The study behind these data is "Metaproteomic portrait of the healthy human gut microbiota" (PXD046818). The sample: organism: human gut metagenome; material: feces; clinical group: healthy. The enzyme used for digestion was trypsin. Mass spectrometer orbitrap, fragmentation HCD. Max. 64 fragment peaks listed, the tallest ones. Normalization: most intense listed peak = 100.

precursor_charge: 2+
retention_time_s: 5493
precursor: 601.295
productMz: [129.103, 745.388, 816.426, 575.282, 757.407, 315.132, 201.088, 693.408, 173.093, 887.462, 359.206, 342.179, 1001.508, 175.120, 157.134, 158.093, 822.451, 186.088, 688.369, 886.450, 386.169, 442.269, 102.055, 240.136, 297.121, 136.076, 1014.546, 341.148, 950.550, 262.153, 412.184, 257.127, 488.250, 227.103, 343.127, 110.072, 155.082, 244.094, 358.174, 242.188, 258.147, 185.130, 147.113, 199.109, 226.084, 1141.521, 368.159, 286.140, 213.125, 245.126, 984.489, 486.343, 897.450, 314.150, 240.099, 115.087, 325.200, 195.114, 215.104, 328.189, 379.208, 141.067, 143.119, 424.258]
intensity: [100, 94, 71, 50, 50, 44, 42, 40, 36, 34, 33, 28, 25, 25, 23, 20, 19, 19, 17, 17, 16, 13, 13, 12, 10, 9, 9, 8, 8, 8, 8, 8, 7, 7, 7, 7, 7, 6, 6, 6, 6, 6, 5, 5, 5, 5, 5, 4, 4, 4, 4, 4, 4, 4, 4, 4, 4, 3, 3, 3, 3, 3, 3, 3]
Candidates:
* AENAAGISEPSR | 99%
Monoisotopic mass: 1200.5735 Da
Bonds covered: 10 of 11
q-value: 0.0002
Neutral mass: 1200.575 Da
Residues whose order the peaks leave open: A1-E2
Fragment annotation: {"y1": 175.120, "y2": 262.153, "y3": 359.206, "y4": 488.250, "y5": 575.282, "y6": 688.369, "y7": 745.388, "y8": 816.426, "y9": 887.462, "y10": 1001.508, "b2": 201.088, "b3": 315.132, "b4": 386.169, "y1-NH3": 158.093, "y2-NH3": 245.126, "y3-NH3": 342.179, "y10-NH3": 984.489, "b3-H2O": 297.121, "b4-H2O": 368.159, "a2": 173.093, "a4": 358.174, "internal-NA": 186.088, "internal-EP-CO": 199.109, "internal-EN-H2O": 226.084, "internal-EP": 227.103, "internal-GIS-H2O": 240.136, "internal-EN": 244.094, "internal-NAA": 257.127, "internal-GIS": 258.147, "internal-NAAG": 314.150, "imm(E)": 102.055}